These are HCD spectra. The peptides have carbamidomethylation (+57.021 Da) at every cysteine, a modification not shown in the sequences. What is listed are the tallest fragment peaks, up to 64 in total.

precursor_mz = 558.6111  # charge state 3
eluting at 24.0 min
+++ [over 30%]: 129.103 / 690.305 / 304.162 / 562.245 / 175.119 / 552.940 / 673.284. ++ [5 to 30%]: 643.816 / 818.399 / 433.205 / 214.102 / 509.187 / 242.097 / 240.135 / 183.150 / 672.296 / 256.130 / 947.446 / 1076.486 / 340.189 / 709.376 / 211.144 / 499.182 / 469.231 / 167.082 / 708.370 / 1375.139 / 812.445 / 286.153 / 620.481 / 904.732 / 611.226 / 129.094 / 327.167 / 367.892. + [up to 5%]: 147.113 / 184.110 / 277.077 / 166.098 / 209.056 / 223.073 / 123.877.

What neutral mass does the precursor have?
Multiplying (m/z − 1.00728) by 3 gives a neutral mass of 1672.811 Da.

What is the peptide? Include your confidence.
QMKPLEEKQEEER
Probability correct: 99%
Could also be: n/a

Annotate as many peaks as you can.
175.119 → y(1)
183.150 → int PL-CO
211.144 → int PL
242.097 → b(2)-H2O
286.153 → y(2)-H2O
304.162 → y(2)
340.189 → int PLE
433.205 → y(3)
469.231 → int PLEE
552.940 → prec-NH3+++
562.245 → y(4)
643.816 → y(10)++
672.296 → y(5)-H2O
673.284 → y(5)-NH3
690.305 → y(5)
709.376 → b(6)-H2O
818.399 → y(6)
947.446 → y(7)
1076.486 → y(8)

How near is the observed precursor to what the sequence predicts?
The mass error is +1.5 ppm, as the calculated m/z is 558.6103.

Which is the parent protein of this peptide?
26S proteasome regulatory subunit 4 (PSMC1, P62191), residues 84 to 96.

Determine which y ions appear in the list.
y1, y2, y3, y4, y5, y6, y7, y8 and y10.

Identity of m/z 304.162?
m/z: 304.162 | Ion: y(2) | Description: the last 2 residues (ER), charge 1+